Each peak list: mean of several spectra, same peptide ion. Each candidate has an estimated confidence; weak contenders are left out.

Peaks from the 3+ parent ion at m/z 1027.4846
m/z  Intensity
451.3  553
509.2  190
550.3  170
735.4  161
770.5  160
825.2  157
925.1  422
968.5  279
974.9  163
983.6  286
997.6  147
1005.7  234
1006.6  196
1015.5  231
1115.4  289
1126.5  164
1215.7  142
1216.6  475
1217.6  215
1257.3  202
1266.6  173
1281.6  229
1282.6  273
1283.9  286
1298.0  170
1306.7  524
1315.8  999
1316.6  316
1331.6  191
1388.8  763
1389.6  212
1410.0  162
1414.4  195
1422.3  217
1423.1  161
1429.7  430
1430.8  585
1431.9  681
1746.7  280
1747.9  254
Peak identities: 451.3 is y1, 550.3 is y2, 968.5 is y6, 1115.4 is y7, 1216.6 is b8, 1331.6 is b9, 983.6 is b15^2, 1315.8 is b21^2, 925.1 is b14-H2O^2, 1257.3 is b20-H2O^2, 1306.7 is b21-H2O^2, 1217.6 is b8 iso1
Sequence: (+304.21)-C(+57.02)SDFSTTIDSSLTM(+15.99)VM(+15.99)GDDMVK(+304.21)
Chance of being right: 85%
Elemental formula: C113[13C]14H210N30[15N]2O47S4 | Monoisotopic mass: 3079.4319 Da | Matched intensity: 39% | Backbone bonds with an ion: 6 of 21 | Protein: Glyceraldehyde-3-phosphate dehydrogenase GAPA1, chloroplastic (GAPA1, P25856) | Location: 348-369 | Order not fixed by the main ion series: C1-I8, S10-V15, G17-M20

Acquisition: The sample under study is from Arabidopsis thaliana. Fragmentation type: CID. MS2 resolution: low (0.5 m/z tolerance).